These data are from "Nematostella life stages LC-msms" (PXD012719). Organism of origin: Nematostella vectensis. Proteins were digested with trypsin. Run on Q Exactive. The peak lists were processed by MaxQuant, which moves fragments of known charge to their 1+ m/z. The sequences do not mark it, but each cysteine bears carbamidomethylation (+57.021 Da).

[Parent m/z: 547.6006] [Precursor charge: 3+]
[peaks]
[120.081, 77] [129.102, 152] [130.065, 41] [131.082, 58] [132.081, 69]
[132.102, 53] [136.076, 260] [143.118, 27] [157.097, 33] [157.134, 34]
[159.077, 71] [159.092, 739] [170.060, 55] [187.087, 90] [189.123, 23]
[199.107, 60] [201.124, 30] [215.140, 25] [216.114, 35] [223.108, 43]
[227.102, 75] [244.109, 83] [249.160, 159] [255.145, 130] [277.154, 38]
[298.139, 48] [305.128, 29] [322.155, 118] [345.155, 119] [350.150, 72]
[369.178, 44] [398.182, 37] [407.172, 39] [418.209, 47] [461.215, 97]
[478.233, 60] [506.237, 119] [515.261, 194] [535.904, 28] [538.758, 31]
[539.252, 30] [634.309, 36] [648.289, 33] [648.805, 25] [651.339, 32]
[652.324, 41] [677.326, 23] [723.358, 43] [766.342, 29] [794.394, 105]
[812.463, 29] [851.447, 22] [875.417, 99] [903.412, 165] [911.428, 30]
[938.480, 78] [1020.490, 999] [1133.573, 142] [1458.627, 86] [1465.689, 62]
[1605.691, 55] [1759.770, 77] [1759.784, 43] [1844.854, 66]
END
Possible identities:
- TGWYLPEAAHPYHV, 0.99
Chemical formula: C79H105N19O20; Calculated monoisotopic mass: 1639.7783 Da; Mass error: +1.0 ppm; Intensity explained: 66%; Bond coverage: 10 of 13; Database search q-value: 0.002; Observed mass: 1639.780 Da; Termini: one end was not made by the enzyme; Stretches of unproven order: T1-G2, P6-E7, H13-V14
Explained peaks:
mz,ion
255.15,y(2)
418.21,y(3)
515.26,y(4)
652.32,y(5)
723.36,y(6)
794.39,y(7)
1020.49,y(9)
1133.57,y(10)
159.08,b(2)
345.16,b(3)
131.08,a(2)
199.11,internal PE-CO
216.11,internal GW-CO
227.10,internal PE
244.11,internal GW
249.16,internal YL-CO
277.15,internal YL
298.14,internal PEA
322.16,internal WY-CO
350.15,internal WY
369.18,internal PEAA
398.18,internal HPY
407.17,internal GWY
506.24,internal PEAAH
136.08,Imm-Y
159.09,Imm-W